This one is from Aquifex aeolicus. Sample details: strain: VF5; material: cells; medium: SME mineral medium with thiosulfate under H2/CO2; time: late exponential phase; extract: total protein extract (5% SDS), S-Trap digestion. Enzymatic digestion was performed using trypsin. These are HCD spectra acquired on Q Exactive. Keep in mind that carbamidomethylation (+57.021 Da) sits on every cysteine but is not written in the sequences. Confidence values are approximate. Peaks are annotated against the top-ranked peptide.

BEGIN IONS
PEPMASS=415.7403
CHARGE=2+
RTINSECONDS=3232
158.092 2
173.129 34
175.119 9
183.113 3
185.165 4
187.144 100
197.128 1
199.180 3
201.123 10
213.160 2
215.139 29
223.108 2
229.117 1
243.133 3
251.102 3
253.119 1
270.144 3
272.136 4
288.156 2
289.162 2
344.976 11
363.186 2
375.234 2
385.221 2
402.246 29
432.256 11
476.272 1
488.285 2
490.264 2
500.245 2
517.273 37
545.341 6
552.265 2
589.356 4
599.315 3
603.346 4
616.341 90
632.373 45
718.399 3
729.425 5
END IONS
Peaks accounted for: 175.12: y1 +R, 289.16: y2 +N, 402.25: y3 +L, 517.27: y4 +D, 616.34: y5 +V, 729.43: y6 +L, 215.14: b2 +TL, 158.09: y1-NH3, 272.14: y2-NH3, 385.22: y3-NH3, 500.25: y4-NH3, 599.32: y5-NH3, 197.13: b2-H2O, 187.14: a2, 185.17: int. LV-CO, 201.12: int. DL-CO, 213.16: int. LV, 229.12: int. DL
Match: TLVDLNR
Reliability: 0.99
Modifications: none | Chemical formula: C35H63N11O12 | Explained intensity: 69% | Bond coverage: 6 of 6 | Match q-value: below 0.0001 | Source protein: Aspartyl/glutamyl-tRNA(Asn/Gln) amidotransferase subunit B (gatB, O66766) | Taxon: Aquifex aeolicus | Neutral mass: 829.466 Da | Order taken from the database: none